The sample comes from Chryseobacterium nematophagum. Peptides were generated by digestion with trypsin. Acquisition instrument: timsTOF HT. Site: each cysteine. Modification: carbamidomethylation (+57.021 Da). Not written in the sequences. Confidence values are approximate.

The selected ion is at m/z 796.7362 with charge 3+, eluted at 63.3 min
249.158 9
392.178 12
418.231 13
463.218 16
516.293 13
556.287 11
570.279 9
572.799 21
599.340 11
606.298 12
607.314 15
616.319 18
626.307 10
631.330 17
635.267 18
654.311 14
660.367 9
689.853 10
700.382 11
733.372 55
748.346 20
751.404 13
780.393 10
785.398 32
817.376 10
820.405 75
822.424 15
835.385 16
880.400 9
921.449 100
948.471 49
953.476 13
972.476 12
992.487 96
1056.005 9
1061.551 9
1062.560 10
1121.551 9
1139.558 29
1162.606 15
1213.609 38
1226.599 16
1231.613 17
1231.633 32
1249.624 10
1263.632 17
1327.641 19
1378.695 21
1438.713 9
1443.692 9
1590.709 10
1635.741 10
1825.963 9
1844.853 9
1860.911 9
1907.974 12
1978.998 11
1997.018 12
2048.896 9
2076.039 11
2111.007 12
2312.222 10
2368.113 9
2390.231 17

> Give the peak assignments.
249.158 a2, 392.178 b3, 418.231 y4, 463.218 b4, 570.279 y11(2+), 635.267 b6, 733.372 y7, 748.346 b7, 817.376 b8-18, 820.405 y8, 835.385 b8, 921.449 y9, 948.471 b9, 992.487 y10, 1061.551 b10, 1062.560 b10 13C, 1121.551 y11-18, 1139.558 y11, 1162.606 b11, 1226.599 y12, 1231.613 b12-18, 1249.624 b12, 1327.641 y13, 1378.695 b13-18, 1907.974 y19-18, 1978.998 y20-18, 1997.018 y20

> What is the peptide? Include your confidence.
IYDAN(deam)GLSLLTSFATSTDVAEAK
Match confidence: near certain, 98%
Lower-ranked matches: none in contention

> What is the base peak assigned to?
Peak at m/z 921.449, assigned y9: the last 9 residues (TSTDVAEAK), charge 1+.